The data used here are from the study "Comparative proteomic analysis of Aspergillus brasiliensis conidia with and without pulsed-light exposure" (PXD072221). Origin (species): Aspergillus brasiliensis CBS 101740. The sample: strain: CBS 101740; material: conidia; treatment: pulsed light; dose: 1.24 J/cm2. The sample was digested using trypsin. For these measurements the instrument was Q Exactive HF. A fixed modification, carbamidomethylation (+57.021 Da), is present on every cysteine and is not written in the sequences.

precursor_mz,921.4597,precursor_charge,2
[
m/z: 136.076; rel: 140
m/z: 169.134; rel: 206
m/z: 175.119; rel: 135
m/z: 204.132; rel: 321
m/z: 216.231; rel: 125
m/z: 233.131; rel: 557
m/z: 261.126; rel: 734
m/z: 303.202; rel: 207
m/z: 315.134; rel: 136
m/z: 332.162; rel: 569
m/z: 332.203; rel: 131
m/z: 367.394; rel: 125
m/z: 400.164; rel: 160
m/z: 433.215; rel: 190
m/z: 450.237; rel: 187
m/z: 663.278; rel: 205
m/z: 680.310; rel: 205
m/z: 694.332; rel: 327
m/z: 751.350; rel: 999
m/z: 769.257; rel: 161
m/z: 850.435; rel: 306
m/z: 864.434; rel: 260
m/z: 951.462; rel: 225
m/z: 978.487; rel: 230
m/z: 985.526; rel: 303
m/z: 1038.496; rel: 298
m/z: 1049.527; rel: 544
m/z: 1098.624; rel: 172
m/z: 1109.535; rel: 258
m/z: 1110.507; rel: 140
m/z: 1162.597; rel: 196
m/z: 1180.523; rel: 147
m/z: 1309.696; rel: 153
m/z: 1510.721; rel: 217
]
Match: M[+15.9949]LASNFLAQSEALM[+15.9949]VGK, probability 0.99
Formula: C79H132N20O26S2
Theoretical neutral mass: 1840.9063 Da
Intensity explained: 56%
Source protein: Glucose-6-phosphate isomerase (ASPBRDRAFT_43188, A0A1L9UJF7)
Residues: 429-445
Species: Aspergillus brasiliensis
Residues the ladder does not order: M1-L2, S4-N5, S10-L13, G16-K17
Peak identities: y(2) (204.132), y(3) (303.202), y(4) (450.237), y(8) (850.435), y(9) (978.487), y(10) (1049.527), y(11) (1162.597), y(12) (1309.696), b(2) (261.126), b(3) (332.162), b(6) (680.310), b(8) (864.434), y(4)-NH3 (433.215), y(10)-CH4SO (985.526), b(6)-NH3 (663.278), a(2) (233.131)